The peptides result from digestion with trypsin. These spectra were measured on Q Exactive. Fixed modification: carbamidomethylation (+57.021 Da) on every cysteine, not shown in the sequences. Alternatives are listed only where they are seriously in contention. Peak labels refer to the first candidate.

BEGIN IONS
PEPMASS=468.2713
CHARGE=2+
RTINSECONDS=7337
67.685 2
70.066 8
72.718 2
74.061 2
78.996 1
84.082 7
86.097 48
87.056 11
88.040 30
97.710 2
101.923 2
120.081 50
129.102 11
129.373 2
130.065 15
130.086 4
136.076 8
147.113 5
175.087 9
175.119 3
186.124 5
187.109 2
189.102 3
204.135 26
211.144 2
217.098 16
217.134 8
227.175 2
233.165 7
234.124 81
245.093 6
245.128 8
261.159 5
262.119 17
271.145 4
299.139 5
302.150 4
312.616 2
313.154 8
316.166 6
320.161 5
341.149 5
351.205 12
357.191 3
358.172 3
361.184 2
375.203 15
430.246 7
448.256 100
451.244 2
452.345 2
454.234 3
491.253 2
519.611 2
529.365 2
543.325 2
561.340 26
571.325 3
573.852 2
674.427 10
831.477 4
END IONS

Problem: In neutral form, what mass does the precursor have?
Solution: Evaluating 2 × (m/z − 1.00728) gives 934.528 Da.

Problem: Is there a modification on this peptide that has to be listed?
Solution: No, none.

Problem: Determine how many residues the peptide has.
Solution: It has 8 residues.

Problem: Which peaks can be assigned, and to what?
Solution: y1 = 147.113, y2 = 204.135, y3 = 351.205, y4 = 448.256, y5 = 561.340, y6 = 674.427, b2 = 262.119, b3 = 375.203, y1-H2O = 129.102, y1-NH3 = 130.086, y2-H2O = 186.124, y2-NH3 = 187.109, y4-H2O = 430.246, b2-NH3 = 245.093, b3-H2O = 357.191, a1 = 87.056, a2 = 234.124, int. IP = 211.144, int. PF-CO = 217.134, int. LI = 227.175, int. FL-CO = 233.165, int. PF = 245.128, int. FL = 261.159, int. PFG = 302.150, imm(P) = 70.066, imm(K-NH3) = 84.082, imm(L/I) = 86.097, imm(F) = 120.081

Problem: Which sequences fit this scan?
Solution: {"NFLIPFGK": "99%"}

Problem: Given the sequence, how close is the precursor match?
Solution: Expected m/z 468.2711; deviation +0.4 ppm.